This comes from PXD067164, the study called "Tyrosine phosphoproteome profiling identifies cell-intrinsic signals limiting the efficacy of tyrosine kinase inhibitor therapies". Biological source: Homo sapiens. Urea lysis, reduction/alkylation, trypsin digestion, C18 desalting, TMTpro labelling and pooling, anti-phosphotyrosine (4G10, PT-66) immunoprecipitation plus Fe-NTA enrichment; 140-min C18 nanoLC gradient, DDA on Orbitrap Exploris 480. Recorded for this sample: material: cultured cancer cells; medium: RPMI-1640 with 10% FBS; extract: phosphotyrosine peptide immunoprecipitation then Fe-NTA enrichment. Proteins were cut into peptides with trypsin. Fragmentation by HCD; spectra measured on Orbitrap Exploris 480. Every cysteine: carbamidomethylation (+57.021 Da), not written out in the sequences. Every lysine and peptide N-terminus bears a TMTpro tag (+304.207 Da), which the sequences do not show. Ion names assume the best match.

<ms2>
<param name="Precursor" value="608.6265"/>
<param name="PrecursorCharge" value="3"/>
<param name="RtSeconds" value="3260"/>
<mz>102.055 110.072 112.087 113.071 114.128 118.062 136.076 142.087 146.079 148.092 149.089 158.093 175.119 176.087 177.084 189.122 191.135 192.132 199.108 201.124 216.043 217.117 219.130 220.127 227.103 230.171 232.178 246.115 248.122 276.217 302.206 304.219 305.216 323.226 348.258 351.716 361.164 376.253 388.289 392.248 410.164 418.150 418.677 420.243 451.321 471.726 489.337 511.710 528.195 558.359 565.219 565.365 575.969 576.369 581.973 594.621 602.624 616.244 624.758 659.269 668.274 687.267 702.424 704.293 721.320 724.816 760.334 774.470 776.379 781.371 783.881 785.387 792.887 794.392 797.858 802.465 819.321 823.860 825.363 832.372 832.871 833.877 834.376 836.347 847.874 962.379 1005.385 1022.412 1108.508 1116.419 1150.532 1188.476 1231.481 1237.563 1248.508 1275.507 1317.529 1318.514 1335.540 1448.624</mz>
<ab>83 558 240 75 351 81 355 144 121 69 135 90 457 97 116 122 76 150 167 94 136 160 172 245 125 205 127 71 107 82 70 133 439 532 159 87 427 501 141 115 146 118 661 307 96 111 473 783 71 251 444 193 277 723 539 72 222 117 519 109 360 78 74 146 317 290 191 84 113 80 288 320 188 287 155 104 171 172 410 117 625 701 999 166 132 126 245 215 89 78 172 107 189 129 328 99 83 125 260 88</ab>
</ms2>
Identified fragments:
175.119,y1 +R
418.150,y2 +Y[+79.9663]
565.219,y3 +F
721.320,y4 +R
361.164,y4++
836.347,y5 +D
418.677,y5++
1022.412,y7 +GE
511.710,y7++
1248.508,y9 +PE
624.758,y9++
1335.540,y10 +S
668.274,y10++
1448.624,y11 +I
724.816,y11++
376.253,b1 +A
489.337,b2 +I
576.369,b3 +S
802.465,b5 +PE
158.093,y1-NH3
704.293,y4-NH3
819.321,y5-NH3
410.164,y5-NH3++
1005.385,y7-NH3
1231.481,y9-NH3
616.244,y9-NH3++
1317.529,y10-H2O
1318.514,y10-NH3
659.269,y10-H2O++
558.359,b3-H2O
348.258,a1
774.470,a5
575.969,p-H3PO4+++
602.624,p-H2O+++
199.108,internal PE-CO
201.124,internal IS
227.103,internal PE
528.195,internal PEGED
102.055,imm. E
112.087,imm. R-NH3
136.076,imm. Y
216.043,imm. Y(ph)
305.216,whole tag
First choice: AISPEGEDRFY[+79.9663]R
Est. probability: 99%
Modified residues: phosphorylation on Y11; Calculated mass: 1822.8576 Da; Precursor mass error: +0.1 ppm; Intensity explained: 50%; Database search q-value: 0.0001; Order not shown by the fragments: P4-E5, G6-E7